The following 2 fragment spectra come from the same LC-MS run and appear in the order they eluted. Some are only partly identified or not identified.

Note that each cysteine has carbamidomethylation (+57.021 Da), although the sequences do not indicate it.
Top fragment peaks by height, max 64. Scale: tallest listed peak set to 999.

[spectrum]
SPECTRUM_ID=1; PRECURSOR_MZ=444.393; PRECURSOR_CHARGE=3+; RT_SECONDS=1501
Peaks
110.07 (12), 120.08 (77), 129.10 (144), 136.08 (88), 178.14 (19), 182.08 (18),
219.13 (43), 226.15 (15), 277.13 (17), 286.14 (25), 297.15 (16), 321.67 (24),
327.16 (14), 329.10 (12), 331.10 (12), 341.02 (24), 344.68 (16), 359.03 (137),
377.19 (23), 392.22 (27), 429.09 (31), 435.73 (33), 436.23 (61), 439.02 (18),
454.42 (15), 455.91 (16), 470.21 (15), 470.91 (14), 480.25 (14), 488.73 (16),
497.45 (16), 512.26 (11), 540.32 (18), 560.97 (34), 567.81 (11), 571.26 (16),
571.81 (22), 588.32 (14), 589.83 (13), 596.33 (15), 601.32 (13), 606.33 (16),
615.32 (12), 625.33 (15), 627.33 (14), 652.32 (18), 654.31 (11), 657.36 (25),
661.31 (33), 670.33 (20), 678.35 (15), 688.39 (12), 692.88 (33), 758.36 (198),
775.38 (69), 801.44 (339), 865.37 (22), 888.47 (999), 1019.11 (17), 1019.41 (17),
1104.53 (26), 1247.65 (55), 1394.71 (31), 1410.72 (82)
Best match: no peptide assigned

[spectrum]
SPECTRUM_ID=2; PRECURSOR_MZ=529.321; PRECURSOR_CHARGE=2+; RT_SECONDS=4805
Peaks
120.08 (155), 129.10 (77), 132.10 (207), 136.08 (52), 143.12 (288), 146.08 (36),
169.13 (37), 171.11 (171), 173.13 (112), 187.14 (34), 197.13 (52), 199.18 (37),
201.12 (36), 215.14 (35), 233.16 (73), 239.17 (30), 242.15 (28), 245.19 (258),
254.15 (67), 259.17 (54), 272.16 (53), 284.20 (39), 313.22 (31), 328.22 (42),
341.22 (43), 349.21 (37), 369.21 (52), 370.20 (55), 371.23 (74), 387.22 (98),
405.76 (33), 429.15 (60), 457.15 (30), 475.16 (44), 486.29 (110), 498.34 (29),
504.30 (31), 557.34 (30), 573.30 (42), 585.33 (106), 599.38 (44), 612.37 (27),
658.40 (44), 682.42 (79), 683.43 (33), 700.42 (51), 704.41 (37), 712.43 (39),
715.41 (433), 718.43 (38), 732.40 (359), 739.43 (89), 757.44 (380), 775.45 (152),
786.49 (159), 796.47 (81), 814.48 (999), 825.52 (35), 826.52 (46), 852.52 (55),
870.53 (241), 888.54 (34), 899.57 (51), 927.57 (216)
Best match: unassigned

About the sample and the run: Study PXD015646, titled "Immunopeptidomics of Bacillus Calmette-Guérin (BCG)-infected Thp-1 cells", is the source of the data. Sample details: organism: Homo sapiens infected with Mycobacterium bovis BCG; strain: THP-1; material: macrophage-like cells (PMA-differentiated); treatment: infection with BCG-GFP; extract: HLA class I-bound peptides (W6/32 immunoprecipitation); fraction: pooled even HPLC fractions. No enzymatic digestion preceded the measurement of these peptides. The spectra were recorded on Orbitrap Fusion Lumos.